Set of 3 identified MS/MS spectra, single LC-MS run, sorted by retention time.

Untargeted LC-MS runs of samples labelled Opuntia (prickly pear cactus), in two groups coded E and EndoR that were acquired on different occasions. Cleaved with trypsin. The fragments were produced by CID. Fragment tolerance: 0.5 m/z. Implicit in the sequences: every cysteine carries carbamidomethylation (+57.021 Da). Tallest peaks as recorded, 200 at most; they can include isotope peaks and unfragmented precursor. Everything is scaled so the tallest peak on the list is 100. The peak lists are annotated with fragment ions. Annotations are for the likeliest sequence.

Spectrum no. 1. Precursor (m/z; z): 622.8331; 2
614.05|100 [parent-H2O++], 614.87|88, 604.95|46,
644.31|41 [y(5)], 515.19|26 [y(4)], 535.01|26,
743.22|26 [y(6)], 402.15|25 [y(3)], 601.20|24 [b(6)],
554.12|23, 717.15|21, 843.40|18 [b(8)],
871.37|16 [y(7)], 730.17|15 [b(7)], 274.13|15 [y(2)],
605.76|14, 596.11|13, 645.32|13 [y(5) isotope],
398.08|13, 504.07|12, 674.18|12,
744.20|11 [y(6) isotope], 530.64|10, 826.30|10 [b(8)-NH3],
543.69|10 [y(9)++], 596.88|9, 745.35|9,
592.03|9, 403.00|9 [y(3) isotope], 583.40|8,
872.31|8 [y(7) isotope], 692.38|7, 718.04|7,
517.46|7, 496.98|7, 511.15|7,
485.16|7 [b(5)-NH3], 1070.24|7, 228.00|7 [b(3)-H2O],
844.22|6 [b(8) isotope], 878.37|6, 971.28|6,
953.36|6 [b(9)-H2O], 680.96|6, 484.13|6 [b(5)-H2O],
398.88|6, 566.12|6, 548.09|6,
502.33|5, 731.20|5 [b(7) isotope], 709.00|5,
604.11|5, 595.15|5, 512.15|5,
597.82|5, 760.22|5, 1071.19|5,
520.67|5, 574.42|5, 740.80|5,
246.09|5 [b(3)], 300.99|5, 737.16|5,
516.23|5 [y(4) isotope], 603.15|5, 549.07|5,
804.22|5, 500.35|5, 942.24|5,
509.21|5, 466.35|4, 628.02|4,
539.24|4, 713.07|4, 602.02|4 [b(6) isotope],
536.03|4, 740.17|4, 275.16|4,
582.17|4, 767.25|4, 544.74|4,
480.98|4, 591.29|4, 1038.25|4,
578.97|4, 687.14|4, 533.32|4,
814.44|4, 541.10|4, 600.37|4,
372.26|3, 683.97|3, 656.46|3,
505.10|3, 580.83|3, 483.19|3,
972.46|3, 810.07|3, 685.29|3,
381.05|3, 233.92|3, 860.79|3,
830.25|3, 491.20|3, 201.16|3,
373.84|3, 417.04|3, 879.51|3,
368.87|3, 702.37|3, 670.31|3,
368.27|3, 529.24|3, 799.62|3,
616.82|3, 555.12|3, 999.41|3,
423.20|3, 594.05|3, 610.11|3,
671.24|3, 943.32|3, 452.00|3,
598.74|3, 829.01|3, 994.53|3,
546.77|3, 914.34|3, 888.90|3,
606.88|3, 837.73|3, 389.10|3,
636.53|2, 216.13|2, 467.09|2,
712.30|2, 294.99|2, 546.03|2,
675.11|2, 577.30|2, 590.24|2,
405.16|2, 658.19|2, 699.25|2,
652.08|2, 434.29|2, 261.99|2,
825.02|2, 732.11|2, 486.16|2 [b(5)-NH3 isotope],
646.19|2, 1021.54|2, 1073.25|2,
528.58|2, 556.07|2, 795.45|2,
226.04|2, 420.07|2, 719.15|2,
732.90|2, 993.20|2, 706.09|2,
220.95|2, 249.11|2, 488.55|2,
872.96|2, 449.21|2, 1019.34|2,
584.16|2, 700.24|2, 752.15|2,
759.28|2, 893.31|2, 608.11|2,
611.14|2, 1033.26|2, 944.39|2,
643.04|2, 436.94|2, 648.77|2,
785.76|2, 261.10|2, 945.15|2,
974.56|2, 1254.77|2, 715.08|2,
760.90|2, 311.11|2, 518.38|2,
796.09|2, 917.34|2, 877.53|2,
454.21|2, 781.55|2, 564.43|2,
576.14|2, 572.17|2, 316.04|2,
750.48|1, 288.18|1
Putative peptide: GTSQQVEIQVR, 0.99
Mods: none; Formula: C51H89N17O19; Monoisotopic mass: 1243.6521 Da; Matched intensity: 34%; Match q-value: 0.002; Order taken from the database: G1-T2, V10-R11

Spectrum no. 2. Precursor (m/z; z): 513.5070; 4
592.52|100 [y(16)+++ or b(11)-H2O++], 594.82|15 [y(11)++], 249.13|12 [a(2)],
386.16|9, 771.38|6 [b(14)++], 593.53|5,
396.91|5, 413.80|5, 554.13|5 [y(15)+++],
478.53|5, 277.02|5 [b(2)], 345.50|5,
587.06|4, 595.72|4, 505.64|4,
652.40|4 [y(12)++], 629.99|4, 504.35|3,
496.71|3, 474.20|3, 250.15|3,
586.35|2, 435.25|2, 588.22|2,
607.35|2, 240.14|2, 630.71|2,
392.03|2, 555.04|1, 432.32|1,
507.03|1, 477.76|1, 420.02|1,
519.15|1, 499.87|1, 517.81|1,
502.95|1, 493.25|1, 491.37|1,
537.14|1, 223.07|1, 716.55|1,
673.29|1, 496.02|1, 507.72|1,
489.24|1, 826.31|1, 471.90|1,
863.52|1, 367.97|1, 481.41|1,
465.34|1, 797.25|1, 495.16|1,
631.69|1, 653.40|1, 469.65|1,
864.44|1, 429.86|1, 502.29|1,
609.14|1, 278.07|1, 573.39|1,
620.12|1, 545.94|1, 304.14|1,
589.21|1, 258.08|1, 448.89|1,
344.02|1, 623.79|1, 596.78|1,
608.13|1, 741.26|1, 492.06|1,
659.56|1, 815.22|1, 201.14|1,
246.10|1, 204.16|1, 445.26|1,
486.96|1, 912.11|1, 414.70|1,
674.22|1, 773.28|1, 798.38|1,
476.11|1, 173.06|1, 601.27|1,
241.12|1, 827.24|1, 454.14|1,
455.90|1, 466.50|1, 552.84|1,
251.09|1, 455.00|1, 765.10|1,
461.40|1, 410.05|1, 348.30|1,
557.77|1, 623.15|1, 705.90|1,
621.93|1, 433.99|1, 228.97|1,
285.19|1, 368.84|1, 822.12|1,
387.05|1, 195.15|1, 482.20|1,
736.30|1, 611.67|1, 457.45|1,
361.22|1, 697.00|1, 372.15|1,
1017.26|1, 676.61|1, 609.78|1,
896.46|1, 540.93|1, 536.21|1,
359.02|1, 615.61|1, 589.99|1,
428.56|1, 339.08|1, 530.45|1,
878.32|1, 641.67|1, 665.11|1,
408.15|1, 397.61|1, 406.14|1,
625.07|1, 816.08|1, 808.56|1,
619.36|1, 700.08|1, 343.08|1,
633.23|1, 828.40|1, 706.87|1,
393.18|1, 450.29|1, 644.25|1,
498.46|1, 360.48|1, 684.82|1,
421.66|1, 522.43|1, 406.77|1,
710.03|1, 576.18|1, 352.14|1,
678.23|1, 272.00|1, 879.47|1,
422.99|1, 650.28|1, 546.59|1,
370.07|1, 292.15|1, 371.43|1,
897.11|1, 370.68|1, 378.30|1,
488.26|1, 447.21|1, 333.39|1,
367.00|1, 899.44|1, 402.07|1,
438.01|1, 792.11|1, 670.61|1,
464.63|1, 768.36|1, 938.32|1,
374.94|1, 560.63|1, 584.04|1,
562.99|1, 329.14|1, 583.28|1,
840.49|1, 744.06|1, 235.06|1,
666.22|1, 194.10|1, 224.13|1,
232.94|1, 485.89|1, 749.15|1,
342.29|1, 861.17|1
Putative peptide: YIDDLKDPGPSDKPYTAR, 0.95
Mods: none; Formula: C91H139N23O31; Monoisotopic mass: 2050.0007 Da; Matched intensity: 50%; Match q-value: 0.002; Order taken from the database: Y1-I2, D4-K6, P8-P14, Y15-R18

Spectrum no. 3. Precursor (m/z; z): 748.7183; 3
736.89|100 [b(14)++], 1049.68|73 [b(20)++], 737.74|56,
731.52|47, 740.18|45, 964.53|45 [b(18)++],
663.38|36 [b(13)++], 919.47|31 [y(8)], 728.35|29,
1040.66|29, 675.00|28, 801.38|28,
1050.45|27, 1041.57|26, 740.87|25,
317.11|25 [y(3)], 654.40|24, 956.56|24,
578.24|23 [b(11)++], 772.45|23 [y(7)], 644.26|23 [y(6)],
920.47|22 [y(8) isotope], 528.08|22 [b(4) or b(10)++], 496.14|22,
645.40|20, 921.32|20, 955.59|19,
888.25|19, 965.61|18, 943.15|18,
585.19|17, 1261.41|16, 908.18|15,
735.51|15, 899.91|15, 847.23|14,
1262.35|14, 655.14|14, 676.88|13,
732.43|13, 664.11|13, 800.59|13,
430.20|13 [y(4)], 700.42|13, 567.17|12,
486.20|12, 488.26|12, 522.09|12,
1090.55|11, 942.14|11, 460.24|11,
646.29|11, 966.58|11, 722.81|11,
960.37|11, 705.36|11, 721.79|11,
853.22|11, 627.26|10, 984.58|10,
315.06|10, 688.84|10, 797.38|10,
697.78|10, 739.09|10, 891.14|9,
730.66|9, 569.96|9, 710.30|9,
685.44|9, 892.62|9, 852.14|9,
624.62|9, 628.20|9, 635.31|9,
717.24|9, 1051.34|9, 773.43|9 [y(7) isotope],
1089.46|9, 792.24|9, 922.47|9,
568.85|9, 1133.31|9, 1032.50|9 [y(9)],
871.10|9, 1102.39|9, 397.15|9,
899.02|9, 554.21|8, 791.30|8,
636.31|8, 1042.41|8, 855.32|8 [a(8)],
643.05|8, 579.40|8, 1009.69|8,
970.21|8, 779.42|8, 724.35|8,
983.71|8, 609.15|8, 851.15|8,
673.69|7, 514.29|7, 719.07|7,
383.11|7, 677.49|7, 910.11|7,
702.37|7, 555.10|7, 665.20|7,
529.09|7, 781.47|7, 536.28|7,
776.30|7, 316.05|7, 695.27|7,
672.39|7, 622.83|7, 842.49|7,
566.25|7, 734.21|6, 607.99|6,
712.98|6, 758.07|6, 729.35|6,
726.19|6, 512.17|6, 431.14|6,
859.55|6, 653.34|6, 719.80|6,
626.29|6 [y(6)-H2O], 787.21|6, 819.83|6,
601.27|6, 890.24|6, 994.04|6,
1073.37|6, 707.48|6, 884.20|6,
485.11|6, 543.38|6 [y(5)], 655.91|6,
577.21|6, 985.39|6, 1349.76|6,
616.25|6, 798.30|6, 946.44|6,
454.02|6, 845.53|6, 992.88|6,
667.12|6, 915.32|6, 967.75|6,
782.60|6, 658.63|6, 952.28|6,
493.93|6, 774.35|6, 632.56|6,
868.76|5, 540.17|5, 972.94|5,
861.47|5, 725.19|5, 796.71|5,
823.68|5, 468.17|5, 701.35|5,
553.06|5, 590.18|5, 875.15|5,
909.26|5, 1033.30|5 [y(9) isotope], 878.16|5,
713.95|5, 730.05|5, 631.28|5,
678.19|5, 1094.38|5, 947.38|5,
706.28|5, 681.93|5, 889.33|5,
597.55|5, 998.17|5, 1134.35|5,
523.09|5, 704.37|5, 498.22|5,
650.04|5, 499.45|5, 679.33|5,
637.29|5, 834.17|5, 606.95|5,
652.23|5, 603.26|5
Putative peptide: HQDFPGSNNGTGLFQTIIGLK, 0.98
Mods: none; Formula: C100H154N28O31; Monoisotopic mass: 2243.1335 Da; Matched intensity: 21%; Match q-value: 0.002; Order taken from the database: H1-T11, G19-L20